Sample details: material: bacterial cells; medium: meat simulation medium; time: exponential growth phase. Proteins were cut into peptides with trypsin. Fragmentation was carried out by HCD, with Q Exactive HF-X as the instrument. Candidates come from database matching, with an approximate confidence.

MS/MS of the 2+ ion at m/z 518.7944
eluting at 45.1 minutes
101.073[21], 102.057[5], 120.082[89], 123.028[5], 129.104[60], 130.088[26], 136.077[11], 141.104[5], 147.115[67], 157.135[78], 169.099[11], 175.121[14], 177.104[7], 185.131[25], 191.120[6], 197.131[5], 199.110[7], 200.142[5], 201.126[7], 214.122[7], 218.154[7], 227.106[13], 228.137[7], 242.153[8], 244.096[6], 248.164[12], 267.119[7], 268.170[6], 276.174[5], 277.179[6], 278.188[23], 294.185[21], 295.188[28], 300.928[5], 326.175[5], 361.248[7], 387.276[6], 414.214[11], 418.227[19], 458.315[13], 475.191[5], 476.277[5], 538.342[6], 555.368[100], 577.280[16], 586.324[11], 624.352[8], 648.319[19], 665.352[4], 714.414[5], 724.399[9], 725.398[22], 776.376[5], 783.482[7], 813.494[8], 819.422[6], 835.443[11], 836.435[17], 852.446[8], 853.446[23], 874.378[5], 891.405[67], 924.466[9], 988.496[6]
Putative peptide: ALQTFDLTK
Posterior probability: 0.99
Mods: none; Calculated mass: 1035.5601 Da; Backbone bonds with an ion: 6 of 8; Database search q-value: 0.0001; Observed mass: 1035.574 Da
Fragment annotation:
101.073[21] [imm Q], 102.057[5] [unassigned], 120.082[89] [imm F], 123.028[5] [unassigned], 129.104[60] [y1-18], 130.088[26] [y1-17], 136.077[11] [unassigned], 141.104[5] [unassigned], 147.115[67] [y1], 157.135[78] [a2], 169.099[11] [unassigned], 175.121[14] [unassigned], 177.104[7] [unassigned], 185.131[25] [b2], 191.120[6] [unassigned], 197.131[5] [unassigned], 199.110[7] [unassigned], 200.142[5] [unassigned], 201.126[7] [unassigned], 214.122[7] [unassigned], 218.154[7] [unassigned], 227.106[13] [unassigned], 228.137[7] [unassigned], 242.153[8] [unassigned], 244.096[6] [unassigned], 248.164[12] [y2], 267.119[7] [unassigned], 268.170[6] [unassigned], 276.174[5] [unassigned], 277.179[6] [unassigned], 278.188[23] [unassigned], 294.185[21] [unassigned], 295.188[28] [unassigned], 300.928[5] [unassigned], 326.175[5] [unassigned], 361.248[7] [y3], 387.276[6] [unassigned], 414.214[11] [unassigned], 418.227[19] [unassigned], 458.315[13] [unassigned], 475.191[5] [unassigned], 476.277[5] [y4], 538.342[6] [unassigned], 555.368[100] [unassigned], 577.280[16] [unassigned], 586.324[11] [unassigned], 624.352[8] [unassigned], 648.319[19] [unassigned], 665.352[4] [unassigned], 714.414[5] [unassigned], 724.399[9] [y6], 725.398[22] [unassigned], 776.376[5] [unassigned], 783.482[7] [unassigned], 813.494[8] [unassigned], 819.422[6] [unassigned], 835.443[11] [unassigned], 836.435[17] [unassigned], 852.446[8] [unassigned], 853.446[23] [unassigned], 874.378[5] [unassigned], 891.405[67] [unassigned], 924.466[9] [unassigned], 988.496[6] [unassigned]